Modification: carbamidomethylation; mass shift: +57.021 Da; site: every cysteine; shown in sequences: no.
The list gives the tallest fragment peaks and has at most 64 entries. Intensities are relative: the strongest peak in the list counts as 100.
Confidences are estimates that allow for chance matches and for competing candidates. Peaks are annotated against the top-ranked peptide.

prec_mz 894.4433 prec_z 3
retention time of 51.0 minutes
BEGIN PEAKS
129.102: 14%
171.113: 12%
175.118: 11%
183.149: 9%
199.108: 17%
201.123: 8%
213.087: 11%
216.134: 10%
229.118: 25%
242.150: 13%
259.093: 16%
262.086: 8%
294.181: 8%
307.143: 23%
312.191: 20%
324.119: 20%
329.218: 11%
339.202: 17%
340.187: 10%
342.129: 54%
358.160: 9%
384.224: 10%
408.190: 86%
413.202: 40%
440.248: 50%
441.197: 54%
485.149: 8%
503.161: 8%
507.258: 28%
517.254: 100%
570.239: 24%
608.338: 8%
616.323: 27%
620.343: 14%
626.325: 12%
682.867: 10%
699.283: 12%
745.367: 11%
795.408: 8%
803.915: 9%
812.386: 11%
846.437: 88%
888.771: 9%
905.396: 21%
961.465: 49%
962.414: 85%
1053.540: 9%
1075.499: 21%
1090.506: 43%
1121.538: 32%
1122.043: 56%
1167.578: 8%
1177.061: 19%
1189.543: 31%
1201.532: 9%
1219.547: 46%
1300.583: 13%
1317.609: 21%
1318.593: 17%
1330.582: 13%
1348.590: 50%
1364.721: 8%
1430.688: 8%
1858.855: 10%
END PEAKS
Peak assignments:
  175.118 y(1)
  517.254 y(4)
  616.323 y(5)
  745.367 y(6)
  905.396 y(7)
  962.414 y(8)
  1075.499 y(9)
  1189.543 y(10)
  1317.609 y(11)
  1430.688 y(12)
  1858.855 y(16)
  1121.538 y(20)++
  199.108 b(2)
  312.191 b(3)
  440.248 b(4)
  608.338 b(6)
  626.325 b(12)++
  1364.721 b(13)
  682.867 b(13)++
  803.915 b(15)++
  1300.583 y(11)-NH3
  1177.061 y(21)-NH3++
  294.181 b(3)-H2O
  795.408 b(15)-NH3++
  171.113 a(2)
  888.771 precursor-NH3+++
  339.202 internal PIQ
  384.224 internal PASK
  1122.043 y(20)++ iso1
Call: TPIQPASKPAEMIQNLGCEVPMNR
Confidence: 0.99
PTMs: only the fixed ones | Theoretical neutral mass: 2680.3135 Da | Precursor error: -2.0 ppm | Cleavages seen: 15 of 23 | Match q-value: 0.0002 | From protein: Uncharacterized protein (LOC100809384, A0A0R0J965) | Position in protein: 258-281 | Organism: Glycine max | Order taken from the database: T1-P2, P5-A6, S7-K8, P9-M12, P21-N23

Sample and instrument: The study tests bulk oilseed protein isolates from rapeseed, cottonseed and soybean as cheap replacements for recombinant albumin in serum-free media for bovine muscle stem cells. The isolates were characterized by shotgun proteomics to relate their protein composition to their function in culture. Proteins were subjected to digestion with trypsin. Mass spectrometer: Orbitrap Exploris 480. Fragmentation method: HCD.